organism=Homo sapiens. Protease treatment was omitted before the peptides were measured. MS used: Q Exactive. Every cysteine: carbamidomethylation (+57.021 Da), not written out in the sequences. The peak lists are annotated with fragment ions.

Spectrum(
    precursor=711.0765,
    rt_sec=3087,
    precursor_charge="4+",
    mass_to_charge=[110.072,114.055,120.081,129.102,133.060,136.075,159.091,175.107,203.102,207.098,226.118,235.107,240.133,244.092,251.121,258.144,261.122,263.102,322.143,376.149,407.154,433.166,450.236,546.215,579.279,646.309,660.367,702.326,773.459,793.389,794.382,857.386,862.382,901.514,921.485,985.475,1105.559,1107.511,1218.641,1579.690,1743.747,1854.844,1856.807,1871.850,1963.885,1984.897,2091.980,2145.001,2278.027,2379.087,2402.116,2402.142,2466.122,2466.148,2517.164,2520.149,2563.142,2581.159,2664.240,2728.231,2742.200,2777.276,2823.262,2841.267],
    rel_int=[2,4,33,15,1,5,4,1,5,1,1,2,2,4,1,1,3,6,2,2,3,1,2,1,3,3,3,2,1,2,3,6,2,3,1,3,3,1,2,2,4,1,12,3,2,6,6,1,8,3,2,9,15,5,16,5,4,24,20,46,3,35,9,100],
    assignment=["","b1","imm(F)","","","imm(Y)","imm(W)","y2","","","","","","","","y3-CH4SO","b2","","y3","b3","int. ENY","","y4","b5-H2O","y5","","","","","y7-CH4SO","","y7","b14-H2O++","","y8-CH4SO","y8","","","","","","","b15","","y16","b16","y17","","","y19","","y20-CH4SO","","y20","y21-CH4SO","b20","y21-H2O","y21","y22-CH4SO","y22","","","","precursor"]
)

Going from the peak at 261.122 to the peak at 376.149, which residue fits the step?
Measured gap 115.027 versus residue mass 115.027: a match to aspartate (D).

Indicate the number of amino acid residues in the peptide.
23 residues.

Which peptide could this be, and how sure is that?
- (+42.01)-AFDSTWKVDRSENYDKFMEKM(+15.99)GV (99%)